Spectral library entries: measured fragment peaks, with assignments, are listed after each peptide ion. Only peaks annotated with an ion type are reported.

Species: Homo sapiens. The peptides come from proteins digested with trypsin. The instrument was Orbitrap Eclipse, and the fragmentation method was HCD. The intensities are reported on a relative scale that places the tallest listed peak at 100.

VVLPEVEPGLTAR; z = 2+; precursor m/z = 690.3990
[171.149,25%] a2;
[175.119,5%] y1;
[183.149,2%] LP-CO internal;
[199.107,9%] PE-CO internal;
[199.144,49%] b2;
[211.145,3%] LP internal;
[227.103,24%] PE internal;
[246.157,2%] y2;
[307.685,1%] y6(2+);
[312.228,8%] b3;
[326.172,12%] PEV internal;
[347.206,3%] y3;
[369.213,1%] PGLT internal;
[439.254,2%] VLPE internal;
[455.215,14%] PEVE internal;
[517.305,2%] y5;
[525.786,2%] y10-H2O(2+);
[526.287,2%] y10-H2O(2+) 13C;
[534.789,83%] y10(2+);
[591.331,28%] y11(2+);
[597.337,4%] y6-NH3;
[614.364,56%] y6;
[725.390,2%] y7-H2O;
[743.406,20%] y7;
[842.473,30%] y8;
[953.511,3%] y9-H2O;
[971.515,16%] y9;
[1051.554,2%] y10-NH3;
[1068.566,100%] y10;
[1181.645,12%] y11
Certainty: 99%

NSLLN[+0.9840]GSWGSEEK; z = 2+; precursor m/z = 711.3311
[129.101,7%] y1-H2O;
[147.112,6%] y1;
[159.091,13%] immonium W;
[173.128,7%] SL-CO internal;
[174.086,17%] a2;
[184.070,10%] b2-H2O;
[201.123,4%] SL internal;
[202.081,36%] b2;
[258.146,6%] y2-H2O;
[276.156,6%] y2;
[287.172,10%] a3;
[297.156,26%] b3-H2O;
[298.145,12%] b3-NH3;
[315.166,67%] b3;
[387.188,6%] y3-H2O;
[405.199,5%] y3;
[428.254,4%] b4;
[492.230,11%] y4;
[531.249,4%] y5-H2O;
[549.254,23%] y5;
[554.247,5%] y10(2+);
[735.331,14%] y6;
[822.372,11%] y7;
[879.385,27%] y8;
[976.391,9%] y9-H2O;
[994.411,100%] y9;
[1089.488,9%] y10-H2O;
[1090.452,4%] y10-NH3;
[1107.491,63%] y10;
[1220.580,9%] y11
Certainty: 99%

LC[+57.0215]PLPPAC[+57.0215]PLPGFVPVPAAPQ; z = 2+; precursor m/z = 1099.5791
[130.049,3%] y1-NH3;
[141.102,3%] PA-CO internal;
[147.076,15%] y1;
[169.097,12%] PA internal;
[169.133,4%] VP-CO internal;
[183.149,4%] PL-CO internal;
[197.128,4%] VP internal;
[211.144,2%] PL internal;
[227.102,5%] y2-NH3;
[240.134,15%] PAA internal;
[244.129,100%] y2;
[266.150,4%] PPA internal;
[274.121,6%] b2;
[302.150,4%] PGF internal;
[315.166,11%] y3;
[329.127,2%] PAC[+57.0215] internal;
[365.218,4%] PLPG internal;
[371.175,8%] b3;
[426.180,9%] PPAC[+57.0215] internal;
[436.255,7%] PVPAA internal;
[483.255,28%] y5;
[539.266,2%] PAC[+57.0215]PL internal;
[581.311,2%] b5;
[597.334,2%] PGFVPV internal;
[611.351,3%] PLPGFV internal;
[636.316,17%] PLPPAC[+57.0215] internal;
[679.374,7%] y7;
[749.400,3%] b7;
[909.429,11%] b8;
[1079.575,4%] y11;
[1119.558,10%] b10;
[1420.687,4%] b13;
[1519.752,12%] b14
Certainty: 99%